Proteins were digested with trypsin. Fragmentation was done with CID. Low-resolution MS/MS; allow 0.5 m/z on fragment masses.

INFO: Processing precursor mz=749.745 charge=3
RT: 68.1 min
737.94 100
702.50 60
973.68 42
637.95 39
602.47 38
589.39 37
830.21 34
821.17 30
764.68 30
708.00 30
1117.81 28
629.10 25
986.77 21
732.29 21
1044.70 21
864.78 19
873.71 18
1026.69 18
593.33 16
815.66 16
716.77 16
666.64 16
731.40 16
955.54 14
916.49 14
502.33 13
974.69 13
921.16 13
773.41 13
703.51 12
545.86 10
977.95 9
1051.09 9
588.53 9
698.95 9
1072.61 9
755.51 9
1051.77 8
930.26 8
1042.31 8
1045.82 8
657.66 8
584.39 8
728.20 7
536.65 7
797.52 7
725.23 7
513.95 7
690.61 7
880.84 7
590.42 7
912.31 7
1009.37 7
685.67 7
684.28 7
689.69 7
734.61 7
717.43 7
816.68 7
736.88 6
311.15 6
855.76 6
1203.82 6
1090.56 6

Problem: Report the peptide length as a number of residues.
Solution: The peptide has 21 residues.

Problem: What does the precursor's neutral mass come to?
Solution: Multiplying (m/z − 1.00728) by 3 gives a neutral mass of 2246.213 Da.

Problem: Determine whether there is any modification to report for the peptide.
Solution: No, none to report.

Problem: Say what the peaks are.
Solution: y4 (502.33); y5 (589.39); y6 (702.50); y7 (815.66); y8 (916.49); y9 (973.68); y10 (1044.70); y16²⁺ (880.84); y19²⁺ (1009.37); b7 (731.40); b10 (1090.56); b10²⁺ (545.86); b11²⁺ (602.47); b12²⁺ (637.95); b13²⁺ (666.64); b14²⁺ (716.77); b15²⁺ (773.41); b16²⁺ (830.21); b17²⁺ (873.71); b18²⁺ (930.26); b19²⁺ (986.77); y7-H2O (797.52); y9-H2O (955.54); y10-H2O (1026.69); y10-H2O²⁺ (513.95); b10-H2O (1072.61); b11-H2O²⁺ (593.33); b12-H2O²⁺ (629.10); b14-H2O²⁺ (708.00); b15-H2O²⁺ (764.68); b16-H2O²⁺ (821.17); b18-H2O²⁺ (921.16); b20-H2O²⁺ (1042.31); y5+i (590.42); y6+i (703.51); y7+i (816.68); y9+i (974.69); y10+i (1045.82)

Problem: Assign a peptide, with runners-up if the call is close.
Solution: ETGSLRSPDFIAGTLLSLLEK, probability 99%

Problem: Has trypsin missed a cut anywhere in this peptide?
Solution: 1: after R6.

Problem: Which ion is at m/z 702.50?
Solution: m/z 702.50 is labelled y6, which refers to the last 6 residues (LSLLEK), charge 1+.

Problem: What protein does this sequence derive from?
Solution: Benzil reductase ((S)-benzoin forming) (yueD, O32099), residues 209 to 229.

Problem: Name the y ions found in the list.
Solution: y4, y5, y6, y7, y8, y9, y10, y16 and y19.